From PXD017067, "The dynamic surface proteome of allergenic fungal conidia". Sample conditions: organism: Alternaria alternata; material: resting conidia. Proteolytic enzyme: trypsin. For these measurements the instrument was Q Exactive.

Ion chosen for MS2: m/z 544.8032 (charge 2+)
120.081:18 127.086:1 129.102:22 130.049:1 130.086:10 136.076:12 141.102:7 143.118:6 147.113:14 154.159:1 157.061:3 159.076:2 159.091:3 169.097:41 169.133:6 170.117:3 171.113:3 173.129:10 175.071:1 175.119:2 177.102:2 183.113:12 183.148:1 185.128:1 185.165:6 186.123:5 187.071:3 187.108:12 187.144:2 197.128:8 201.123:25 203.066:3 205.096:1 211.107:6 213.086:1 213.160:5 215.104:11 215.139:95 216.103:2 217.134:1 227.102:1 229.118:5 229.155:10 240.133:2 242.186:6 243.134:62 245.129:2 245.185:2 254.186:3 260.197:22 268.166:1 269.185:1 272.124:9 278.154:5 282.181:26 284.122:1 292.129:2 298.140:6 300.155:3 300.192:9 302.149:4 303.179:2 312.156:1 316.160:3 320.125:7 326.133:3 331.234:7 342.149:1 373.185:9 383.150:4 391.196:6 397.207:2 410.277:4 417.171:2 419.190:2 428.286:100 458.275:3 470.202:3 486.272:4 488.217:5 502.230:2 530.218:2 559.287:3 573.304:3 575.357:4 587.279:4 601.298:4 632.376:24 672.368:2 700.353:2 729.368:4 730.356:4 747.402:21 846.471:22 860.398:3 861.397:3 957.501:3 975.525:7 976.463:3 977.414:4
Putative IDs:
1. IEVDGFPALK, high, 99%
Molecular formula: C51H81N11O15; Precursor error: +0.4 ppm; Neutral mass: 1087.592 Da; Specificity: one end was not made by the enzyme; Order not shown by the fragments: I1-E2
Explained peaks:
147.113: y1
260.197: y2
331.234: y3
428.286: y4
575.357: y5
632.376: y6
747.402: y7
846.471: y8
243.134: b2
129.102: y1-H2O
130.086: y1-NH3
242.186: y2-H2O
410.277: y4-H2O
957.501: y9-H2O
215.139: a2
141.102: int(PA-CO)
169.097: int(PA)
177.102: int(GF-CO)
185.128: int(AL)
187.108: int(VD-CO)
201.123: int(EV-CO)
205.096: int(GF)
211.107: int(EV-H2O)
215.104: int(VD)
217.134: int(FP-CO)
229.118: int(EV)
245.129: int(FP)
272.124: int(VDG)
282.181: int(PAL)
302.149: int(GFP)
320.125: int(DGF)
373.185: int(GFPA)
419.190: int(VDGF)
120.081: imm(F)